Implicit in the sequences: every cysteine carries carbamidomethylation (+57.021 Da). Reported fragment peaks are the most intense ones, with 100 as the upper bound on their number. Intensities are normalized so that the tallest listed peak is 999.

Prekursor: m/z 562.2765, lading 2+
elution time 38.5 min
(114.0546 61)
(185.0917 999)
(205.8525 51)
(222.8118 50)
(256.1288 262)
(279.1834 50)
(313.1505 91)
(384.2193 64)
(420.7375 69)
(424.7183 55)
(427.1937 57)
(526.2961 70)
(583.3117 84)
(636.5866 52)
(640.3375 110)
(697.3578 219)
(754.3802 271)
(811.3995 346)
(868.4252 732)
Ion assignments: y9 at 811.3995
Best match: (+42.01)-GRGGGGGGFRGF (confidence 0.60)
Neutral mass: 1122.538 Da

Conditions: Taxon: Homo sapiens. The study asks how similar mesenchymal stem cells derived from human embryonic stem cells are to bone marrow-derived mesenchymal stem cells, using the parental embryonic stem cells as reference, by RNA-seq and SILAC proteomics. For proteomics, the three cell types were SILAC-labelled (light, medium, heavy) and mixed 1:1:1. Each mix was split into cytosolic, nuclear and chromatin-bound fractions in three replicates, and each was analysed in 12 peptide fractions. Recorded for this sample: material: cultured cells; method: SILAC triplex (light, medium, heavy), Q Exactive HCD DDA; mixed cell types: embryonic stem cells, embryonic stem cell-derived MSC, bone marrow-derived MSC; extract: cytosolic protein fraction; fraction: 9. The technique used to fragment the peptides was HCD.